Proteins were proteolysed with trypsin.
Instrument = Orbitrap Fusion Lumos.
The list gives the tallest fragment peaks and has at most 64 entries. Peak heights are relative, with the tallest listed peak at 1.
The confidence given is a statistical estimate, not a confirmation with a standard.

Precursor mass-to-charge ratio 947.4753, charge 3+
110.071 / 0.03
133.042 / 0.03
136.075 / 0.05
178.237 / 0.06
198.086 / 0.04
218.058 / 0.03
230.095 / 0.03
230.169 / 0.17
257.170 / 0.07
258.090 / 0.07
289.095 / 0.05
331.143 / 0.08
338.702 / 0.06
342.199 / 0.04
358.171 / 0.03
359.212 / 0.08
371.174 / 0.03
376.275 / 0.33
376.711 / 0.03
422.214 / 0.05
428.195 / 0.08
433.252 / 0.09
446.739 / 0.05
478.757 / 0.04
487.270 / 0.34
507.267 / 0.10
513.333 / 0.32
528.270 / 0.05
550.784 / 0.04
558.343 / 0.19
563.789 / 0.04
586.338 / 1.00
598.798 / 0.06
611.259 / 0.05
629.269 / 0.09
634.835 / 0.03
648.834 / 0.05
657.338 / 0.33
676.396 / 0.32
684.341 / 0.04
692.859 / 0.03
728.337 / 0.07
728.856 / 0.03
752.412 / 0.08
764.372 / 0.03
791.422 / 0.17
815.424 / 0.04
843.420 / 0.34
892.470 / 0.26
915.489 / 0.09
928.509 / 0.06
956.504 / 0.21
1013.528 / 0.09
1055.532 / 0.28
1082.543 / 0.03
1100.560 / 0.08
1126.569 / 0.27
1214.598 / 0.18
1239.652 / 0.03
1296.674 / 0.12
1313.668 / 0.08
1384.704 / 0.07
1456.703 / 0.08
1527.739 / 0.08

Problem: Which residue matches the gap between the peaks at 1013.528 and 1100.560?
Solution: The step is 87.032; serine (S) has residue mass 87.032 and matches it.

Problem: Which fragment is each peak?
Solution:
- y1 +K[TMT6plex], 376.28
- y2 +H, 513.33
- y2^2, 257.17
- y3 +Y, 676.40
- y3^2, 338.70
- y4 +D, 791.42
- y5 +T, 892.47
- y5^2, 446.74
- y6 +Y, 1055.53
- y6^2, 528.27
- y7 +A, 1126.57
- y7^2, 563.79
- y8 +L, 1239.65
- y9 +G, 1296.67
- y10 +C[Carbamidomethyl], 1456.70
- y10^2, 728.86
- y11 +A, 1527.74
- y11^2, 764.37
- b1 +[TMT6plex]-E, 359.21
- b2 +Q, 487.27
- b3 +V, 586.34
- b5 +PC[Carbamidomethyl], 843.42
- b6 +L, 956.50
- b7 +G, 1013.53
- b8 +S, 1100.56
- b9 +N, 1214.60
- b10 +V, 1313.67
- b11 +A, 1384.70
- b8-H2O, 1082.54
- a3, 558.34
- a5, 815.42
- a6, 928.51
- C[Carbamidomethyl]G internal, 218.06
- PC[Carbamidomethyl]-CO internal, 230.10
- PC[Carbamidomethyl] internal, 258.09
- AC[Carbamidomethyl]G internal, 289.10
- C[Carbamidomethyl]LG internal, 331.14
- GSNV internal, 358.17
- PC[Carbamidomethyl]L internal, 371.17
- PC[Carbamidomethyl]LG internal, 428.20
- PC[Carbamidomethyl]LGSN internal, 629.27
- imm(H), 110.07
- imm(C(cam)), 133.04
- imm(Y), 136.08
- whole tag, 230.17

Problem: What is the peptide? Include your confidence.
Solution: [TMT6plex]-EQVPC[Carbamidomethyl]LGSNVAC[Carbamidomethyl]GLAYTDYHK[TMT6plex] - near certain

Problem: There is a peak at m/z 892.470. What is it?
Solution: The ion y5 gives the peak at m/z 892.470; it corresponds to the last 5 residues (TDYHK), charge 1+.

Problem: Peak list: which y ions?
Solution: y1, y2, y3, y4, y5, y6, y7, y8, y9, y10 and y11.